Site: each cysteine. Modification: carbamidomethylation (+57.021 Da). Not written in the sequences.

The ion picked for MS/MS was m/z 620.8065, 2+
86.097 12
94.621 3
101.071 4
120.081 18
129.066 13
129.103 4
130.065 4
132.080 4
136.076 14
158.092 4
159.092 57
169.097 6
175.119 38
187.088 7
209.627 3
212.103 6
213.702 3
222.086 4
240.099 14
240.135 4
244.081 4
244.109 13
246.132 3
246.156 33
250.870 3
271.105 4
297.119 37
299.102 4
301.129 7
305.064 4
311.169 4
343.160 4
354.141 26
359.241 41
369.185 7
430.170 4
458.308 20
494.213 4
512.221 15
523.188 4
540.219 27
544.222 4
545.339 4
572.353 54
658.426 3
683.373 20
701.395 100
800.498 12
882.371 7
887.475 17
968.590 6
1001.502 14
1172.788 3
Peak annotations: 701.395 (y6), 159.092 (Imm-W), 572.353 (y5), 359.241 (y3), 175.119 (y1), 297.119 (b3), 246.156 (y2), 540.219 (b5), 354.141 (b4), 458.308 (y4), 887.475 (y7), 512.221 (a5), 240.099 (b2), 244.109 (internal-GW), 86.097 (Imm-L/I), 882.371 (b8), 301.129 (internal-GGW), 212.103 (a2), 158.092 (y1-NH3), 222.086 (b2-H2O), 343.160 (internal-ENV), 101.071 (Imm-Q), 430.170 (internal-WEN), 523.188 (b5-NH3)
Top candidate: [Gln->pyro-Glu]-QQGGWENVLAR [firm, 99%]
Mods: cyclisation to pyroglutamate on the N-terminus | Monoisotopic mass: 1239.5996 Da | Error: -1.0 ppm | Intensity explained: 75% | Bonds covered: 9 of 10 | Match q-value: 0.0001 | Neutral mass: 1239.598 Da

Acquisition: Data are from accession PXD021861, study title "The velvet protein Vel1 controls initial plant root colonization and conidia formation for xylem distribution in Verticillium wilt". Sample source (organism): Verticillium dahliae JR2. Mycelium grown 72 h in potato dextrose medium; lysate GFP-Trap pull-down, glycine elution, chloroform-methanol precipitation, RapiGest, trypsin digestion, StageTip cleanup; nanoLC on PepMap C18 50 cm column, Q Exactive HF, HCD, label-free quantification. Enzyme used for proteolysis: trypsin. What were the spectra measured on? Q Exactive HF. Charge deconvolution was applied to those fragments whose charge was readable.